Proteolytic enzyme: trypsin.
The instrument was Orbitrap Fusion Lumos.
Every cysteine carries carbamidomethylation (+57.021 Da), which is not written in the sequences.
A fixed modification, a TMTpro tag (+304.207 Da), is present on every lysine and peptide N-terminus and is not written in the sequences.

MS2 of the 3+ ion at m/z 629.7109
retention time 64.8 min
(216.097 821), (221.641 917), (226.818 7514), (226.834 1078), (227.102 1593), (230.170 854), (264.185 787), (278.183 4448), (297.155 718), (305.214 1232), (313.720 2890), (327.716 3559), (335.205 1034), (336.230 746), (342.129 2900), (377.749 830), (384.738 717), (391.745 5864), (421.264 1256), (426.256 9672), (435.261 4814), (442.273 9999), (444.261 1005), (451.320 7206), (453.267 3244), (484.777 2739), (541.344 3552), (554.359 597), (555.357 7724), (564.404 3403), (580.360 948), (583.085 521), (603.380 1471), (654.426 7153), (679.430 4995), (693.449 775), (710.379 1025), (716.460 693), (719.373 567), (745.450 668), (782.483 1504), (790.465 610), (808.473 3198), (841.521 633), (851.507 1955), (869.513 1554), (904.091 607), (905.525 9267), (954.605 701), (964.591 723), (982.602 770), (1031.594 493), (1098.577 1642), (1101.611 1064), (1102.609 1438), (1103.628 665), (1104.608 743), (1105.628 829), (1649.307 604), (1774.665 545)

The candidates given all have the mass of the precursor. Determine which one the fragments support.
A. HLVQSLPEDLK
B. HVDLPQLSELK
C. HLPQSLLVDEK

Chosen: A (HLVQSLPEDLK). A count of matched b and y ions gives 17 for A, 6 for B and 6 for C.

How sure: 99%
Annotation: {"451.320": "y1", "564.404": "y2", "679.430": "y3", "808.473": "y4", "905.525": "y5", "453.267": "y5(2+)", "442.273": "b1", "221.641": "b1(2+)", "555.357": "b2", "278.183": "b2(2+)", "654.426": "b3", "327.716": "b3(2+)", "782.483": "b4", "391.745": "b4(2+)", "869.513": "b5", "435.261": "b5(2+)", "982.602": "b6", "790.465": "y4-H2O", "444.261": "y5-H2O(2+)", "851.507": "b5-H2O", "426.256": "b5-H2O(2+)", "964.591": "b6-H2O", "841.521": "a5", "954.605": "a6", "216.097": "int(QS)", "227.102": "int(PE)", "342.129": "int(PED)", "305.214": "intact tag"}